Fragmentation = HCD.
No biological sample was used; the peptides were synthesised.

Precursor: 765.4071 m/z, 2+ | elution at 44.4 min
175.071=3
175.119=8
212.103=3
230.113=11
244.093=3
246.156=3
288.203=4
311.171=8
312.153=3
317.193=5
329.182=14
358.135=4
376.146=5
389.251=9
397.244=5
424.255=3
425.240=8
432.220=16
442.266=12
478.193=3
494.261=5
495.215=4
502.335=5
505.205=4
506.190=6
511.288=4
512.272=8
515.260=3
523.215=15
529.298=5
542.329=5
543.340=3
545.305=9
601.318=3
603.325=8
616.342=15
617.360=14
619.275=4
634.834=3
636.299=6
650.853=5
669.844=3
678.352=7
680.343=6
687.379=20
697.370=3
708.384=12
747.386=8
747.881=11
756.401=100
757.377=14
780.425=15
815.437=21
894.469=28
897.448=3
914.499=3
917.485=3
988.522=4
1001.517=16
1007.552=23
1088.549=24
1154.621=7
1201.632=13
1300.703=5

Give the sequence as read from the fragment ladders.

The precursor m/z of 765.4071 at charge 2+ translates to a neutral mass of 1528.800 Da.

Starting from water plus a proton (19.018), the y series reads from the C-terminus:
y1 175.119: +156.101 = R
y2 246.156: +71.037 = A
y3 317.193: +71.037 = A
y4 432.220: +115.027 = D
y5 545.305: +113.085 = L/I
y6 616.342: +71.037 = A
y7 687.379: +71.037 = A
y8 815.437: +128.058 = Q
y9 1001.517: +186.080 = W
y10 1088.549: +87.032 = S
y11 1201.632: +113.083 = L/I
y12 1300.703: +99.071 = V
Beyond the last y ion, up to the whole peptide (MH+): 229.10 = tentatively Q + T, order unknown

b series, read from the N-terminus, beginning at a proton (1.007):
b2 230.113: +229.106 = tentatively Q + T, order unknown
b3 329.182: +99.069 = V
b4 442.266: +113.084 = L/I
b5 529.298: +87.032 = S

Partial sequence: [229.106]VLSWQAALDAAR. L is written for L/I.

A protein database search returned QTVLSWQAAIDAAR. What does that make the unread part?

QT weighs 229.106, for the gap of 229.106.
Calculated mass 1528.800 Da; observed 1528.800 Da.

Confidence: firm, 99%
Ions assigned: y1 at 175.119; y2 at 246.156; y3 at 317.193; y4 at 432.220; y5 at 545.305; y6 at 616.342; y7 at 687.379; y8 at 815.437; y9 at 1001.517; y10 at 1088.549; y11 at 1201.632; y11 2+ at 601.318; y12 at 1300.703; y12 2+ at 650.853; b2 at 230.113; b3 at 329.182; b4 at 442.266; b5 at 529.298; b2-H2O at 212.103; b3-H2O at 311.171; b3-NH3 at 312.153; b4-H2O at 424.255; b4-NH3 at 425.240; b5-H2O at 511.288; b5-NH3 at 512.272; b6-H2O at 697.370; b8-NH3 at 897.448; prec-H2O 2+ at 756.401; internal-LSWQ at 515.260